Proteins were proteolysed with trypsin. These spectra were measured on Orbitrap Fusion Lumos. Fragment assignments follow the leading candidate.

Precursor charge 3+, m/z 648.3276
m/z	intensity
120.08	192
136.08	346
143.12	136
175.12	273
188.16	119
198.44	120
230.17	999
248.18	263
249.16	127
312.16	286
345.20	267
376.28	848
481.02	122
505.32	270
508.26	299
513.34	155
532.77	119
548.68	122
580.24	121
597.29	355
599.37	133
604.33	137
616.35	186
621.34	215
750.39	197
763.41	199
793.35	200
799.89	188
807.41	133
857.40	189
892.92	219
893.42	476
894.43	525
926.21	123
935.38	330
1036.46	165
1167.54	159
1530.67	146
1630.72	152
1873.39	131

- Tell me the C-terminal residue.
  That is lysine (K).

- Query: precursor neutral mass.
  From (m/z − 1.00728) × 3 we get 1941.961 Da.

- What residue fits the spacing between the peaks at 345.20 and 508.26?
  The gap amounts to 163.06; the matching residue is tyrosine (Y) at residue mass 163.06.

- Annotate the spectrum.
  cleaved tag at 230.17, y1 at 376.28, y8^2+ at 597.29, immonium Y at 136.08, b2 at 508.26, y2 at 505.32, b1 at 345.20, b3 at 621.34, y4 at 763.41, b4 at 750.39, y11^2+ at 799.89, b5 at 807.41

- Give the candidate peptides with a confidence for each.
  [TMT6plex]-DYLEGC[Carbamidomethyl]GREEEK[TMT6plex]
Assignment confidence: 99%

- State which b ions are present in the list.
  b1, b2, b3, b4 and b5.

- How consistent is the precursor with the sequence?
  The computed m/z is 648.3242; the error is therefore +5.2 ppm.

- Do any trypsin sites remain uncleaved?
  1 skipped, after R8.

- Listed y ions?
  y1, y2, y4, y8 and y11.